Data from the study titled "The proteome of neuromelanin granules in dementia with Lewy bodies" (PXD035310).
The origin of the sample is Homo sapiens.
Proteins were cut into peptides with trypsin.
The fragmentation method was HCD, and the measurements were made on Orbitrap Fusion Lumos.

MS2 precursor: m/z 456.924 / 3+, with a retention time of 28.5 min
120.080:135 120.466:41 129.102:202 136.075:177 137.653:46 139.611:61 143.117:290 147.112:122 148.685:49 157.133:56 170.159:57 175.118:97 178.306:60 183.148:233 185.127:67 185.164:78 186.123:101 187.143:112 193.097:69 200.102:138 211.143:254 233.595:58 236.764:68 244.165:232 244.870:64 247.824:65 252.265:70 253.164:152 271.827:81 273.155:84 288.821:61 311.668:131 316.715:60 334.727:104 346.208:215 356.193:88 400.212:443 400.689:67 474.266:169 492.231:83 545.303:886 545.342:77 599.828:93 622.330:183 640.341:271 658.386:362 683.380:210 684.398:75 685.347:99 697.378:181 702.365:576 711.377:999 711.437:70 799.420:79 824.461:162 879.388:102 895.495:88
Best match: [Carbamidomethyl]-LRPESALAQAQK, probability 50% / LRPE[Carbamidomethyl]SALAQAQK, probability 20% / another sequence or form, probability 30%
Same sequence; the site is what is uncertain.
Measured neutral mass: 1367.750 Da
Fragment assignments (top candidate):
y1 +K: 147.112
y3 +AQ: 346.208
y4 +Q: 474.266
y5 +A: 545.303
y5++: 273.155
y6 +L: 658.386
y11++: 599.828
b5: 640.341
b6 +A: 711.377
b6++: 356.193
b7 +L: 824.461
b8 +A: 895.495
y1-H2O: 129.102
b5-H2O: 622.330
b5-H2O++: 311.668
a1: 143.117
a6: 683.380
int. AL-CO: 157.133
int. AL: 185.127
int. AQ: 200.102